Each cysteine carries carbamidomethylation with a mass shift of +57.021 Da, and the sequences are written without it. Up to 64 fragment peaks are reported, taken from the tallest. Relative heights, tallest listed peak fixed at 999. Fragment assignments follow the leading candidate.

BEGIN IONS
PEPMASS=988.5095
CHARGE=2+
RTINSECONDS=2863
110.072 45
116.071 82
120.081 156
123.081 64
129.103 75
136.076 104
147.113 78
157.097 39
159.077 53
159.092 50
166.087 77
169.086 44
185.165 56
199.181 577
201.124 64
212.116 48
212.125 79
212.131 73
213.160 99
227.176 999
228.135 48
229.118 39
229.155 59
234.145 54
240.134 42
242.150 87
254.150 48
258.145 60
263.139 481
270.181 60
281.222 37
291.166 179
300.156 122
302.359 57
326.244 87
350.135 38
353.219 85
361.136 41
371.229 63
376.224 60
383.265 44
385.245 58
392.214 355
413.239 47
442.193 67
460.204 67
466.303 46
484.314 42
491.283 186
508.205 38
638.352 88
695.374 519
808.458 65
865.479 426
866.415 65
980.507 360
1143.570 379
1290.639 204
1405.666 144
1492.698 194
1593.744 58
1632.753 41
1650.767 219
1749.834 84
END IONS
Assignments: y1 +K (147.113) | y2 +S (234.145) | y3 +G (291.166) | y4 +T (392.214) | y5 +V (491.283) | y6 +F (638.352) | y7 +G (695.374) | y8 +I (808.458) | y9 +G (865.479) | y10 +D (980.507) | y11 +Y (1143.570) | y12 +F (1290.639) | y13 +D (1405.666) | y14 +S (1492.698) | y15 +T (1593.744) | y16 +G (1650.767) | y17 +V (1749.834) | b2 +IL (227.176) | b3 +V (326.244) | b4 +G (383.265) | b5 +T (484.314) | y1-H2O (129.103) | y16-H2O (1632.753) | y17-H2O++ (866.415) | b5-H2O (466.303) | a2 (199.181) | int VG (157.097) | int GT (159.077) | int LV-CO (185.165) | int VT (201.124) | int LV (213.160) | int GIG (228.135) | int VGT-H2O (240.134) | int VGT (258.145) | int LVG (270.181) | int SDF (350.135) | int GTSD (361.136) | int LVGT (371.229) | Imm-F (120.081) | Imm-Y (136.076)
ID: ILVGTSDFYDGIGFVTGSK (confidence 0.99)
Molecular formula: C91H138N20O29; Theoretical neutral mass: 1974.9939 Da; Error: +5.4 ppm; Intensity explained: 77%; Protein: Major outer membrane protein (lpg2961, Q5ZRC1); Species: Legionella pneumophila; Observed mass: 1975.004 Da; Termini: one end was not made by the enzyme; Order taken from the database: none

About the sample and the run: Sample origin: Legionella pneumophila. Digest: trypsin. The instrument in this experiment was Q Exactive; ions were fragmented by HCD.